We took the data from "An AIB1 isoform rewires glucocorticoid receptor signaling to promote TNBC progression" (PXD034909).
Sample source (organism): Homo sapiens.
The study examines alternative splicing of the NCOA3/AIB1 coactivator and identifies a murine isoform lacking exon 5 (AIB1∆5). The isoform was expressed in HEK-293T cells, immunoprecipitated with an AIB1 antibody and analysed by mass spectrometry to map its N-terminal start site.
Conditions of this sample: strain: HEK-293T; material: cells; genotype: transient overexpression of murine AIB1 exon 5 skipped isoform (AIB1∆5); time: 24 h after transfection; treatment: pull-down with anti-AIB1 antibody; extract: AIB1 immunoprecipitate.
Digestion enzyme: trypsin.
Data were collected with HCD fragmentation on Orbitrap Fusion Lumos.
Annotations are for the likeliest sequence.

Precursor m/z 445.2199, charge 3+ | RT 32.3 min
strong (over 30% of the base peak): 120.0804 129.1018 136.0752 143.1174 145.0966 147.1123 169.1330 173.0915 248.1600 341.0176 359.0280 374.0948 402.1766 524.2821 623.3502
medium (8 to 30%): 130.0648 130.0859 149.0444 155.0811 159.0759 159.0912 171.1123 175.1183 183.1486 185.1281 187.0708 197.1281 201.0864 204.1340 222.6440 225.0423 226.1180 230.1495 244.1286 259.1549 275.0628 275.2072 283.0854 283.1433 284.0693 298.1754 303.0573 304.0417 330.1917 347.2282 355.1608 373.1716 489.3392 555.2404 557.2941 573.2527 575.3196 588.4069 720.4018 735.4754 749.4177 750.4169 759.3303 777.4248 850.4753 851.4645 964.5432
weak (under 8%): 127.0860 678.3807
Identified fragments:
147.1123 y1+ +K
248.1600 y2+ +T
347.2282 y3+ +V
222.6440 y4++ +P
575.3196 y5+ +M
201.0864 b2+ +AE
573.2527 b5+ +DKE
759.3303 b6+ +W
129.1018 y1-H2O+
130.0859 y1-NH3+
230.1495 y2-H2O+
555.2404 b5-H2O+
173.0915 a2+
159.0912 imm. W
Shortlist:
1. AEDKEWMPVTK | 0.99
Modifications: none | Theoretical neutral mass: 1332.6384 Da | Precursor error: -0.4 ppm | Share of listed intensity explained: 24% | Bonds covered: 7 of 10